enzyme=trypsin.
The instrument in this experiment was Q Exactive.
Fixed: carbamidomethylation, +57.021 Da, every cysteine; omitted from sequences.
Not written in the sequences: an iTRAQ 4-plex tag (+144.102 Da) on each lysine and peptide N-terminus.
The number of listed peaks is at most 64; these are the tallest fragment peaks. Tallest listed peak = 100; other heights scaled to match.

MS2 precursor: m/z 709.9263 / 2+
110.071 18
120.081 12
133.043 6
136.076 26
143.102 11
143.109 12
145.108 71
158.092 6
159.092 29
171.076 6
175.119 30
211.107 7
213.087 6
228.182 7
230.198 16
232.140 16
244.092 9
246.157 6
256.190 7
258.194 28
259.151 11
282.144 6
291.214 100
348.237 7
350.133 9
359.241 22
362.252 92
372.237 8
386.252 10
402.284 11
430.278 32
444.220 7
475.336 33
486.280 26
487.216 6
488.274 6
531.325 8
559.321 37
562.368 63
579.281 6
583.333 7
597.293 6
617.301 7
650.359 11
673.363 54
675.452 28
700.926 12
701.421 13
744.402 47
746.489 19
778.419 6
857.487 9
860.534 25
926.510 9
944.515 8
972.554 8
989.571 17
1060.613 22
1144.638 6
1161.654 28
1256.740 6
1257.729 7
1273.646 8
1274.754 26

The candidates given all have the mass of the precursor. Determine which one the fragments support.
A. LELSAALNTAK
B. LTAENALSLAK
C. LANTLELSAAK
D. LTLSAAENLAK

Best fit: B

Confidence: confident
Identified fragments: 145.108 [intact tag] | 230.198 [a1] | 244.092 [int. EN] | 258.194 [b1] | 291.214 [y1] | 359.241 [b2] | 362.252 [y2] | 402.284 [a3] | 430.278 [b3] | 475.336 [y3] | 531.325 [a4] | 559.321 [b4] | 562.368 [y4] | 673.363 [b5] | 675.452 [y5] | 700.926 [precursor-H2O(2+)] | 744.402 [b6] | 746.489 [y6] | 857.487 [b7] | 860.534 [y7] | 926.510 [b8-H2O] | 944.515 [b8] | 972.554 [y8-NH3] | 989.571 [y8] | 1060.613 [y9] | 1144.638 [y10-NH3] | 1161.654 [y10]